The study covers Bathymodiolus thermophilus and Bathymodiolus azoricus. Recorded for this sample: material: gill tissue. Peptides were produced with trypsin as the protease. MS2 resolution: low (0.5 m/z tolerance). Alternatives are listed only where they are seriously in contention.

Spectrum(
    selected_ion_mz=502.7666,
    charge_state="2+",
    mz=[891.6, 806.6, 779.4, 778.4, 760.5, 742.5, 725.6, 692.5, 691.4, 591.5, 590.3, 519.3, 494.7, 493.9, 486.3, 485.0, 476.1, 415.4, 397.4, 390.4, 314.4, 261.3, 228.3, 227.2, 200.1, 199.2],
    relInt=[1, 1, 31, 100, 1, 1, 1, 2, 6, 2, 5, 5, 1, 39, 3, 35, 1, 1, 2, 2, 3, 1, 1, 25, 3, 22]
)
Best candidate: LISTAEEGGK
Probability: 99%
Error: +0.1 ppm; Share of listed intensity explained: 83%; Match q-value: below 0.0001; Precursor neutral mass: 1003.519 Da; Residues whose order the peaks leave open: G8-K10
Explained peaks:
778.4,y8
493.9,p-H2O^2+
779.4,y8 13C
227.2,b2
199.2,a2
691.4,y7
519.3,y5
590.3,y6
314.4,b3
486.3,b5
390.4,y4
591.5,y6 13C
692.5,y7 13C
261.3,y3